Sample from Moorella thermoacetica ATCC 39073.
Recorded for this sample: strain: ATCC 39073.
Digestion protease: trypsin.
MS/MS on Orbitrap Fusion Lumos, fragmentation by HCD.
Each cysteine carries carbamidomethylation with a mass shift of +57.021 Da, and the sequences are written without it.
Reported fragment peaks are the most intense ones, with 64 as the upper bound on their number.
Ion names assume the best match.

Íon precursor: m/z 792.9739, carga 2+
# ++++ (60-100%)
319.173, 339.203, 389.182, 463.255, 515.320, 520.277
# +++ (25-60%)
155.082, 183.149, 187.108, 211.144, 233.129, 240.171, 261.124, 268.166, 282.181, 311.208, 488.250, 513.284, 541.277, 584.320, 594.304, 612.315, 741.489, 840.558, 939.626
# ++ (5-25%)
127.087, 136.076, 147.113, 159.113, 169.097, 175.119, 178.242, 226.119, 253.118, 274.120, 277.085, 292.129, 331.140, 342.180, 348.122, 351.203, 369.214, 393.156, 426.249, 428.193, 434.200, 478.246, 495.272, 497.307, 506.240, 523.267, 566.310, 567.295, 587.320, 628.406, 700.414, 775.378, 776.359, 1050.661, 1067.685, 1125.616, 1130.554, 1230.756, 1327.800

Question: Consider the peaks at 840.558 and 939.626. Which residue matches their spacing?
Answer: The spacing of 99.068 matches valine (V), whose residue mass is 99.068.

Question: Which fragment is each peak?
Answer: 147.113 y1 +K, 515.320 y5, 628.406 y6 +I, 741.489 y7 +I, 840.558 y8 +V, 939.626 y9 +V, 1067.685 y10 +Q, 1230.756 y11 +Y, 1327.800 y12 +P, 187.108 b2 +SV, 497.307 y5-H2O, 1050.661 y10-NH3, 169.097 b2-H2O, 159.113 a2, 268.166 int. VAP, 282.181 int. IPA, 369.214 int. IPAS, 389.182 int. PYQ, 488.250 int. PYQV, 587.320 int. PYQVV, 136.076 imm(Y)

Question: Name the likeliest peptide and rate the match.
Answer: SVAPYQVVIIPASLK (99%)

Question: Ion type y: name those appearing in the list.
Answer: y1, y5, y6, y7, y8, y9, y10, y11 and y12.

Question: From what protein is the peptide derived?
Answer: Proline--tRNA ligase (proS, Q2RJN1), residues 466 to 480 (other genes whose proteins hold it: 1).

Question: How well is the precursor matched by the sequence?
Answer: theoretical_mz=792.9716; error=+2.9 ppm.